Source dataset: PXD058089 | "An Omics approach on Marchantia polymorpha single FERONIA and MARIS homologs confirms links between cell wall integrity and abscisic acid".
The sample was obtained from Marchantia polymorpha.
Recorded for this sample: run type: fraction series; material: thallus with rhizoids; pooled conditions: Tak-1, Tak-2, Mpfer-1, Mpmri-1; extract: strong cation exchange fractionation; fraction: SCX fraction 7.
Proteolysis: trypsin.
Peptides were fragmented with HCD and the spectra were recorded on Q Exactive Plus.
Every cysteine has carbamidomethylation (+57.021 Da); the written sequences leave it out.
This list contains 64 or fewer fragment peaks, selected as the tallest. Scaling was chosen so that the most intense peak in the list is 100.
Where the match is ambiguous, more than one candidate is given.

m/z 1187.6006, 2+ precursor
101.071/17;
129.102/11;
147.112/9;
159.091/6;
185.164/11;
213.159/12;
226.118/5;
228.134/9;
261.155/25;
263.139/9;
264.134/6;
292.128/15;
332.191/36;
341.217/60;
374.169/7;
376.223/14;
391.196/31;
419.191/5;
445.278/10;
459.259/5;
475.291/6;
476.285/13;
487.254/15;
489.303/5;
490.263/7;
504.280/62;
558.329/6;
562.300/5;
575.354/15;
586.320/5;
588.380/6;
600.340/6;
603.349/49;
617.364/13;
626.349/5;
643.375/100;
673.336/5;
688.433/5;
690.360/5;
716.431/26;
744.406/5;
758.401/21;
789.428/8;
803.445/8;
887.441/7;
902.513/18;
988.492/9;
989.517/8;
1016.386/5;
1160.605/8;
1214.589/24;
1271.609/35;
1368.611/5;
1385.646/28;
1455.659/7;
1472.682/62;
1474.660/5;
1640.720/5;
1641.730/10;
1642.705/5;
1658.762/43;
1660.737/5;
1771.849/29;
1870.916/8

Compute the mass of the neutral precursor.
2373.187 Da, obtained as 2 × (m/z − 1.00728).

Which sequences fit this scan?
{"LVQYVLWSNGPETEDPTLANK": "99%"}

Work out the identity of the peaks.
- 101.071: Q immonium
- 129.102: y1-H2O+
- 147.112: y1+
- 159.091: W immonium
- 185.164: a2+
- 213.159: b2+
- 228.134: int(VQ)
- 261.155: y2+
- 263.139: int(YV)
- 264.134: int(QY-CO)
- 292.128: int(QY)
- 332.191: y3+
- 341.217: b3+
- 376.223: int(YVL)
- 391.196: int(VQY)
- 445.278: y4+
- 476.285: a4+
- 487.254: b4-NH3+
- 490.263: int(VQYV)
- 504.280: b4+
- 562.300: int(YVLW)
- 575.354: a5+
- 586.320: b5-NH3+
- 603.349: b5+
- 626.349: y6-NH3+
- 643.375: y6+
- 688.433: a6+
- 716.431: b6+
- 758.401: y7+
- 887.441: y8+
- 902.513: b7+
- 988.492: y9+
- 1160.605: b10+
- 1214.589: y11+
- 1271.609: y12+
- 1385.646: y13+
- 1455.659: y14-NH3+
- 1472.682: y14+
- 1641.730: y15-NH3+
- 1658.762: y15+
- 1771.849: y16+
- 1870.916: y17+

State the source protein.
Allene oxide synthase (AXG93_1748s1120, A0A176VJS1), residues 487 to 507 (shared; other genes: 1).

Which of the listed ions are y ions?
y1, y2, y3, y4, y6, y7, y8, y9, y11, y12, y13, y14, y15, y16 and y17.